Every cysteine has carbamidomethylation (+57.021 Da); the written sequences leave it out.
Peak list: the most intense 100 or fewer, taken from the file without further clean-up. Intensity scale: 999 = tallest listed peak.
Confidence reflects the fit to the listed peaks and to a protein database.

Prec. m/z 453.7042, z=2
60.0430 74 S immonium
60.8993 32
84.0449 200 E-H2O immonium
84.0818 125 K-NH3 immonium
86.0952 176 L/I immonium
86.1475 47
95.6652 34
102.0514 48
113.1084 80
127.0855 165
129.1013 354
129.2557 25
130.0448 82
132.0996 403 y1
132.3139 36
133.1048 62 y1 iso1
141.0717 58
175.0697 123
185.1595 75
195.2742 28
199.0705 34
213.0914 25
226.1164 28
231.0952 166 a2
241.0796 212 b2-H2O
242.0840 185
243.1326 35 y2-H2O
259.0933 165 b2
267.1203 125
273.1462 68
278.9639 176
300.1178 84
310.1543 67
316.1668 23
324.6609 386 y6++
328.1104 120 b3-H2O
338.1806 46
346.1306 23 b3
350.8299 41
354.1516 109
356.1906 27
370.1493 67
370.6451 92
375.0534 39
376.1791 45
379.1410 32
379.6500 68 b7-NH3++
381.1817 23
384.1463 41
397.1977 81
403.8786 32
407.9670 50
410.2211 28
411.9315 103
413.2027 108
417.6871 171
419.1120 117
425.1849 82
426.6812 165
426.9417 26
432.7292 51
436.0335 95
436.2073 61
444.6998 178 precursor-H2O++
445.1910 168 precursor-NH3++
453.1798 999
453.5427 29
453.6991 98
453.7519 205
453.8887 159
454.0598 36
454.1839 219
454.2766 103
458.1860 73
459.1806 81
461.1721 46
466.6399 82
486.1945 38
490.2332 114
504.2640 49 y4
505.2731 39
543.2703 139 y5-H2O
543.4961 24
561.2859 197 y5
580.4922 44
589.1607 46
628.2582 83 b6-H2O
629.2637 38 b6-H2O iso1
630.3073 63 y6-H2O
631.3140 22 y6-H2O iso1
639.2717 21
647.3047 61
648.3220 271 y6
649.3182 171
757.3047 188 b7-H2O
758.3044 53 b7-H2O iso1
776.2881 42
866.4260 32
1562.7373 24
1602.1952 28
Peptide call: EESGKDEL
Confidence in the match: almost certain, 99%
Mods: none; Elemental formula: C36H59N9O18; Calculated monoisotopic mass: 905.3978 Da; Precursor error: -4.4 ppm; Matched intensity: 36%; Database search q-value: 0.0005; Residues whose order the peaks leave open: K5-E7

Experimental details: The sample was taken from Morus alba. The sample: material: suspension culture cells; extract: total protein, phenol extraction, tryptic digest. Enzyme used for proteolysis: trypsin. Acquired on 6550 iFunnel Q-TOF LC/MS with CID.